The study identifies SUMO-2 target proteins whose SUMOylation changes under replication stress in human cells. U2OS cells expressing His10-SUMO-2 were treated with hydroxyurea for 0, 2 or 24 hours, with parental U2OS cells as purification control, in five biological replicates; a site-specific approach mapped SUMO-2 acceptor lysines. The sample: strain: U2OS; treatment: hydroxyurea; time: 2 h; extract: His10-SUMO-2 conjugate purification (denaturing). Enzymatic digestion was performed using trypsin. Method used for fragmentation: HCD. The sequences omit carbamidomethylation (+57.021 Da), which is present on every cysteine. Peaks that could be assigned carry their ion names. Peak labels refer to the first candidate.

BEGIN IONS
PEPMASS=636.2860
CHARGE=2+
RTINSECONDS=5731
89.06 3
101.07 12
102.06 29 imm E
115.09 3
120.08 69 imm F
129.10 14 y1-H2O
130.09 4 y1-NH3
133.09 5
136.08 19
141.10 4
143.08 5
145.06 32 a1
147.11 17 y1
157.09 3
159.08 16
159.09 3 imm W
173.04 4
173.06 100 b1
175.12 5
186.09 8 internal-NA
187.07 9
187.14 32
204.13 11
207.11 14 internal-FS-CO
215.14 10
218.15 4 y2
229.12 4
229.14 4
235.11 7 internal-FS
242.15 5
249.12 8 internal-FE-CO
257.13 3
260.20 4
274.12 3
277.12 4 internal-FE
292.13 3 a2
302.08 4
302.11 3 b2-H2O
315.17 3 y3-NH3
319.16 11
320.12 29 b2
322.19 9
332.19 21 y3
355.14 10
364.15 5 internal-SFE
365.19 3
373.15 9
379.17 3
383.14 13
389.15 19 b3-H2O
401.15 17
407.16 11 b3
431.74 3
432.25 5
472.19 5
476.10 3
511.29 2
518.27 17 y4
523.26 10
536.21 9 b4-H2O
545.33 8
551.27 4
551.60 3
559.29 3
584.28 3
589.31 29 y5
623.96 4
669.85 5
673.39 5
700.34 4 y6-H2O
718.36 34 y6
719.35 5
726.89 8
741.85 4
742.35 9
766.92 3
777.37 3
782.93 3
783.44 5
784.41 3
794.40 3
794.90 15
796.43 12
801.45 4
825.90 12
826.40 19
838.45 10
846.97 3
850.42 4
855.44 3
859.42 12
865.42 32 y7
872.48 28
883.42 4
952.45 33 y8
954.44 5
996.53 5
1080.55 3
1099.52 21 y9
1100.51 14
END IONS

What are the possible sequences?
1. (+43.01)-EFSFEAWNAK, 99%